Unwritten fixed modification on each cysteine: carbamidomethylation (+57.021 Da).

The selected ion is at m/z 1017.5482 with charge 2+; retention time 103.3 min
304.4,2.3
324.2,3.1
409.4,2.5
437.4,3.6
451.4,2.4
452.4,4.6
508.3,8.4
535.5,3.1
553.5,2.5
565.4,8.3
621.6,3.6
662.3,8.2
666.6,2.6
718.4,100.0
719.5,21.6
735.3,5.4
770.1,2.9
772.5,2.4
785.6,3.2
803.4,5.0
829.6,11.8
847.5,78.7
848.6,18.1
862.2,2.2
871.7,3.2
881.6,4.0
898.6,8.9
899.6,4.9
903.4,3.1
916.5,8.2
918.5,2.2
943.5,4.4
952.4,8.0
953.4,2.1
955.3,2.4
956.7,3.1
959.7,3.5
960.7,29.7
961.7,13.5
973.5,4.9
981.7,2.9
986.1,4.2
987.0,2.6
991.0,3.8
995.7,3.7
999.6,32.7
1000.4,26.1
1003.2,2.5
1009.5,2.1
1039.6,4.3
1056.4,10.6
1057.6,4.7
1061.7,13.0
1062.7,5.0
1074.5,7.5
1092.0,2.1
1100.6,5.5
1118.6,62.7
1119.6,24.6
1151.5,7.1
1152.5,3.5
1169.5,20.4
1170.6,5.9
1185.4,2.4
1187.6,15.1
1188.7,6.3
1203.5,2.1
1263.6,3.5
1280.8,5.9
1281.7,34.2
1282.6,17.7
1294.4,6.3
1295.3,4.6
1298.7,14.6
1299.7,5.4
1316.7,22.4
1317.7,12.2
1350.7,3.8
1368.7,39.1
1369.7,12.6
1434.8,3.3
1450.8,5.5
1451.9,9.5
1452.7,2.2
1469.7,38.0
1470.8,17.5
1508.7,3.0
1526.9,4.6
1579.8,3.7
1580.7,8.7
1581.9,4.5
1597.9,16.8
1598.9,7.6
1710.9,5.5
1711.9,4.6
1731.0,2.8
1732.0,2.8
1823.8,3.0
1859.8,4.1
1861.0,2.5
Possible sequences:
- IPLLQTSYGTIEPLGFER: almost certain
Molecular formula: C94H148N22O28 | Bonds covered: 12 of 17 | Source protein: SIT4-associating protein SAP185 (SAP185, P40856) | Position in protein: 456-473 | Organism: Saccharomyces cerevisiae
Annotation: 718.4 y6 | 847.5 y7 | 1118.6 y10 | 1368.7 y12 | 1469.7 y13 | 1281.7 y11 | 960.7 y8 | 1119.6 y10 isotope | 1316.7 b12 | 719.5 y6 isotope | 848.6 y7 isotope | 1282.6 y11 isotope | 1470.8 y13 isotope | 1597.9 y14 | 1298.7 b12-H2O | 961.7 y8 isotope | 1061.7 y9 | 1369.7 y12 isotope | 1317.7 b12 isotope | 1451.9 y13-H2O | 898.6 b8-H2O | 1580.7 y14-NH3 | 508.3 y4 | 565.4 b5 | 916.5 b8 | 1598.9 y14 isotope | 1710.9 y15 | 1100.6 y10-H2O | 1062.7 y9 isotope | 973.5 b9 | 1526.9 b14 | 1711.9 y15 isotope | 943.5 y8-NH3 | 1350.7 y12-H2O | 1579.8 y14-H2O | 437.4 b4 | 1263.6 y11-H2O | 324.2 b3 | 1731.0 b16 | 1732.0 b16 isotope | 666.6 b6 | 409.4 a4

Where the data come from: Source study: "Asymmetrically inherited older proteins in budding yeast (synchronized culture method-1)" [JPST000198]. The sample was taken from Saccharomyces cerevisiae. Digestion enzyme: trypsin. Recorded on LTQ Orbitrap. Fragment m/z values are accurate only to about 0.5.